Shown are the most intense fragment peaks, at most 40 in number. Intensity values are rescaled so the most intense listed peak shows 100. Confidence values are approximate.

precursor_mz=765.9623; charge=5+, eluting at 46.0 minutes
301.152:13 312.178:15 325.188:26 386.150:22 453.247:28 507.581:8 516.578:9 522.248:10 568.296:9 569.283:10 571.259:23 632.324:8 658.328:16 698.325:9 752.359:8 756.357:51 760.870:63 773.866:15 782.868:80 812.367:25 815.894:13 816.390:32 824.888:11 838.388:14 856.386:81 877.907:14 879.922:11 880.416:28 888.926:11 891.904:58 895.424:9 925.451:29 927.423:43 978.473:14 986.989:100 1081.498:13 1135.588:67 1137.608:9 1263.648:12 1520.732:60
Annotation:
312.178 → y2
569.283 → y4
698.325 → y5
812.367 → y6
925.451 → y7
1135.588 → y9
568.296 → y9++
1263.648 → y10
632.324 → y10++
1520.732 → y12
760.870 → y12++
507.581 → y12+++
888.926 → y14++
986.989 → y16++
658.328 → y16+++
301.152 → b3
1081.498 → b9
782.868 → b14++
522.248 → b14+++
856.386 → b15++
571.259 → b15+++
891.904 → b16++
927.423 → b17++
752.359 → y12-NH3++
815.894 → y13-H2O++
816.390 → y13-NH3++
879.922 → y14-H2O++
880.416 → y14-NH3++
978.473 → y16-NH3++
773.866 → b14-H2O++
325.188 → internal PVQ
386.150 → internal QPC[Carbamidomethyl]
453.247 → internal PVQQ
Leading candidate: TQAEQEKEHPIESGM[Oxidation]AAPVQQPC[Carbamidomethyl]QPILNEQEHR
Confidence: 90%
Close rivals: n/a
Modified residues: oxidation on M15 and carbamidomethylation on C23 | Formula: C159H253N49O57S2 | Monoisotopic mass: 3824.7846 Da | Mass error: -2.5 ppm | Intensity explained: 89% | Backbone bonds with an ion: 15 of 32 | Source protein: Myosin phosphatase Rho-interacting protein (Mprip, Q5SWZ5) | Residues: 1370-1402 | Protein's organism: Mus musculus | Neutral mass: 3824.775 Da | Order taken from the database: T1-A3, E4-H9, P10-G14, P18-V19, P22-C23, P25-I26, Q30-E31, H32-R33

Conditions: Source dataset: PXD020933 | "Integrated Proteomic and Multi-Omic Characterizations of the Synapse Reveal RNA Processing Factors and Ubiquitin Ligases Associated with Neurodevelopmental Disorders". The study covers Homo sapiens and Mus musculus. The sample was digested using trypsin. Fragmentation by HCD; spectra measured on Q Exactive.